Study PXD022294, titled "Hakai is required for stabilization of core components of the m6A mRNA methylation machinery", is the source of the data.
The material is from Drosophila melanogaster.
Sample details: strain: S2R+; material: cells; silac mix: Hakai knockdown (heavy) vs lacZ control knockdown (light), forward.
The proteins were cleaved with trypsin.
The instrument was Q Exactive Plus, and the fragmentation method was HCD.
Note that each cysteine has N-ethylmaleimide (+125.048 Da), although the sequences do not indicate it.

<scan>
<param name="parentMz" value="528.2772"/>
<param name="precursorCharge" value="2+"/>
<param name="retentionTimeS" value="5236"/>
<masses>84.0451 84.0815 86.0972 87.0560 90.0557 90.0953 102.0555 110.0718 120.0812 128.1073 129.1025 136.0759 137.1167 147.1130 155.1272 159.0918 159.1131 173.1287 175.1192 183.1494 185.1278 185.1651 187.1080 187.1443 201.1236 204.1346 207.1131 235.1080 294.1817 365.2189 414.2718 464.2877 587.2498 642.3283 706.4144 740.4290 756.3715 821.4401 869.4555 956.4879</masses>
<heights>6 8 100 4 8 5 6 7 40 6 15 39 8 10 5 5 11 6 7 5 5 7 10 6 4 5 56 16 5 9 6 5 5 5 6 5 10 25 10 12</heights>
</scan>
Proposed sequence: AYN(deam)ELVAFK
Confidence: secure
Mods: deamidation on N3
Chemical formula: C50H74N10O15
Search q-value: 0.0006
Protein: Chaperonin containing TCP1 subunit 6 (CCT6, Q9VXQ5)
Species: Drosophila melanogaster
Observed mass: 1054.540 Da
Peak annotations: 86.0972 -> L/I immonium, 207.1131 -> a2, 120.0812 -> F immonium, 136.0759 -> Y immonium, 821.4401 -> y7, 235.1080 -> b2, 129.1025 -> y1-H2O, 147.1130 -> y1, 365.2189 -> y3, 84.0815 -> K-NH3 immonium, 102.0555 -> E immonium, 706.4144 -> y6, 84.0451 -> E-H2O immonium, 294.1817 -> y2, 464.2877 -> y4